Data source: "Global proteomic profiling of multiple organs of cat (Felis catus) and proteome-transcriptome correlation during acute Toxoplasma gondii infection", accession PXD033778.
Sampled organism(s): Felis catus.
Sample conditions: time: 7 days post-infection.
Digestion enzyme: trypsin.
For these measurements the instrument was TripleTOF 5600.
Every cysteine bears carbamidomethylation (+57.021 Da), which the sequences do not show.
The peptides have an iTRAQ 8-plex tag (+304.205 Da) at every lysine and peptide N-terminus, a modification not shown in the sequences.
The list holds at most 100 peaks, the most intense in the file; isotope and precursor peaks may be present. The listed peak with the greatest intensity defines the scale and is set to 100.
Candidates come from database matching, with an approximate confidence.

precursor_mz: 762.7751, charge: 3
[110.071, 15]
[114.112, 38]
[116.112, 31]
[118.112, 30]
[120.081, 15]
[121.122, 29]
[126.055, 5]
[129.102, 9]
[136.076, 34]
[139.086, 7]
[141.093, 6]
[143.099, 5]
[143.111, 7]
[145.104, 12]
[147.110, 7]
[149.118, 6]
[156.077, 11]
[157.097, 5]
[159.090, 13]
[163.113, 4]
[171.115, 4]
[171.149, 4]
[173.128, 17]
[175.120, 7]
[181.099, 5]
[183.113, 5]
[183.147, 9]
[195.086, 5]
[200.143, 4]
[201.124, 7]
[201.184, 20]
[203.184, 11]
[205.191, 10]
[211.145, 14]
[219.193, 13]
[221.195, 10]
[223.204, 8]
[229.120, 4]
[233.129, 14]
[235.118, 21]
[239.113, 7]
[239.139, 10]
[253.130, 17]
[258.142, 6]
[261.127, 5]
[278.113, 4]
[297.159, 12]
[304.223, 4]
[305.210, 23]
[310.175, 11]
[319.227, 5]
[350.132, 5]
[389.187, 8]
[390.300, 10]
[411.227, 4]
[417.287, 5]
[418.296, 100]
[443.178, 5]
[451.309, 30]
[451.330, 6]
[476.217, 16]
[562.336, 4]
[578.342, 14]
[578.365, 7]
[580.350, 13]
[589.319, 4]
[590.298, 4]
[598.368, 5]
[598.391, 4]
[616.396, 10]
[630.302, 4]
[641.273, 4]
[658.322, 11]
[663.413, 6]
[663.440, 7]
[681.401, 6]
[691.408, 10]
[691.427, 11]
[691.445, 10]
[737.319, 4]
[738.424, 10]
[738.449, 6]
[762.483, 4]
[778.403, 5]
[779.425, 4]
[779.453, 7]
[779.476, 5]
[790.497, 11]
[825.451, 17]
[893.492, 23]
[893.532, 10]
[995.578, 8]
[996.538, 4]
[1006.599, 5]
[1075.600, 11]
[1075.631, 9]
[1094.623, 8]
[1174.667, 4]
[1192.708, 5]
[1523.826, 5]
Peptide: IPTYNISVVGLSGTEK (99%)
Modifications: only the fixed ones
Molecular formula: C89[13C]14H172N24[15N]2O31
Matched intensity: 43%
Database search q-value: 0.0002
Protein: Rho GTPase-activating protein 35 (ARHGAP35, A0ABI8AFX5)
Taxon: Felis catus
Assignments: 451.309 y1+, 580.350 y2+, 681.401 y3+, 738.424 y4+, 825.451 y5+, 995.578 y7+, 1094.623 y8+, 418.296 b1+, 616.396 b3+, 779.453 b4+, 893.492 b5+, 1006.599 b6+, 1192.708 b8+, 562.336 y2-H2O+, 598.391 b3-H2O+, 1075.600 b7-H2O+, 1174.667 b8-H2O+, 390.300 a1+, 258.142 internal-GLS, 136.076 Y immonium, 305.210 tag ion, 114.112 tag reporter, 116.112 tag reporter, 118.112 tag reporter, 121.122 tag reporter